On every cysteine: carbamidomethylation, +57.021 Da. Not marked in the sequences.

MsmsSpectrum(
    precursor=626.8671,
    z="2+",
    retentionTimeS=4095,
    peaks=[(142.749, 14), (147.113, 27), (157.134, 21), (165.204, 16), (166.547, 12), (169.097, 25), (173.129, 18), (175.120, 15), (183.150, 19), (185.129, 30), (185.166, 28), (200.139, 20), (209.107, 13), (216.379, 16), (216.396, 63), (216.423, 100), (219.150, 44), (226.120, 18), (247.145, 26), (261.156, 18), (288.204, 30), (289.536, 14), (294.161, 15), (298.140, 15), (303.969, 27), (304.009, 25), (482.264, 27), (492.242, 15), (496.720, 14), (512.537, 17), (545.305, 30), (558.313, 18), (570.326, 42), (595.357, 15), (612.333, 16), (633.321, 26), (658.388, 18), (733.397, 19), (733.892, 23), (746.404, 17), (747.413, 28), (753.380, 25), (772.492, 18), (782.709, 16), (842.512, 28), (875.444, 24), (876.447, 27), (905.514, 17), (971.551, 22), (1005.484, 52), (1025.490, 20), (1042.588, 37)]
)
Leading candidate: LPAEALLGQVNK (99%)
PTMs: none | Calculated monoisotopic mass: 1251.7187 Da | Mass error: +0.8 ppm | Share of listed intensity explained: 22% | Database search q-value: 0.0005 | Protein: Long-chain specific acyl-CoA dehydrogenase, mitochondrial (acadl, Q7ZYX3) | Species: Danio rerio
Explained peaks:
* 147.113 = y1
* 261.156 = y2
* 545.305 = y5
* 658.388 = y6
* 842.512 = y8
* 971.551 = y9
* 1042.588 = y10
* 570.326 = y11^2
* 482.264 = b5
* 183.150 = a2
* 298.140 = int(PAE)

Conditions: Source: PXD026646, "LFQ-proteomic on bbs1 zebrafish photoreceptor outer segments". Taxon: Danio rerio. The sample: material: photoreceptor outer segments (retina); genotype: bbs1 knockout; time: adult, 5 months; extract: sucrose gradient enriched outer segments. Digest: trypsin. Acquisition: HCD on Q Exactive HF.